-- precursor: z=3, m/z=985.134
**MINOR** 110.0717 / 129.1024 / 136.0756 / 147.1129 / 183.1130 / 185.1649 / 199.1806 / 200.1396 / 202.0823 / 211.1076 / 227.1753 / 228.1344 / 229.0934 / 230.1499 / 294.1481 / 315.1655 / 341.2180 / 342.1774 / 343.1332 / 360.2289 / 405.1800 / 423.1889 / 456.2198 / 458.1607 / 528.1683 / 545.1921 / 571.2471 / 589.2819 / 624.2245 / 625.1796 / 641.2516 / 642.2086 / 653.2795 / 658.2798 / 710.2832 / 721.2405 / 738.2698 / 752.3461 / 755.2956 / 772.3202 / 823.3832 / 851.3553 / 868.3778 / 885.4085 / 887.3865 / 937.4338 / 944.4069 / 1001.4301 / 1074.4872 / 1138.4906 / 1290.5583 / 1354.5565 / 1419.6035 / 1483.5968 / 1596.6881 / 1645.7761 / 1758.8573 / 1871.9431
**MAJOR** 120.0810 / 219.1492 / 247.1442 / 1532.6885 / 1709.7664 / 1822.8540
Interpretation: FVINSDNNNIIILETDHNAYTEEM(+15.99)K
Estimated confidence: 99%
Modified residues: oxidation on M24 | Matched intensity: 82% | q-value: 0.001 | Source protein: Splicing factor 3B subunit 3 (LOC118272436, A0A2H1W0W3) | Species: Spodoptera frugiperda | Residues whose order the peaks leave open: F1-V2, N4-I10, T15-D16, A19-Y20, T21-E22
Annotated peaks:
- 110.07: H immonium
- 120.08: F immonium
- 129.10: y1-H2O
- 136.08: Y immonium
- 147.11: y1
- 199.18: internal II-CO
- 200.14: internal IN-CO
- 202.08: internal NS
- 219.15: a2
- 227.18: internal II
- 228.13: internal IN
- 229.09: internal NN
- 230.15: y2-CH4SO
- 247.14: b2
- 294.15: y2
- 315.17: internal INS
- 341.22: internal NII
- 342.18: internal NNI
- 343.13: internal NNN
- 360.23: b3
- 405.18: y3-H2O
- 423.19: y3
- 456.22: internal NNNI
- 458.16: internal DNNN
- 589.28: y5-CH4SO
- 653.28: y5
- 752.35: y6-CH4SO
- 823.38: y7-CH4SO
- 887.39: y7
- 1001.43: y8
- 1074.49: y9-CH4SO
- 1138.49: y9
- 1290.56: y11-CH4SO
- 1354.56: y11
- 1419.60: y12-CH4SO
- 1483.60: y12
- 1532.69: y13-CH4SO
- 1596.69: y13
- 1645.78: y14-CH4SO
- 1709.77: y14
- 1758.86: y15-CH4SO
- 1822.85: y15
- 1871.94: y16-CH4SO

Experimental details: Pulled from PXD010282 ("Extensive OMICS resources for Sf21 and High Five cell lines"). Organisms in this study: Spodoptera frugiperda and Trichoplusia ni. Conditions of this sample: strain: Sf21; material: cells; extract: tryptic peptides, high pH reversed-phase prefractionated; method: MaxQuant Andromeda peak list, HCD FTMS. For digestion, trypsin was used. The software merged each recognised isotope cluster into one peak at charge 1.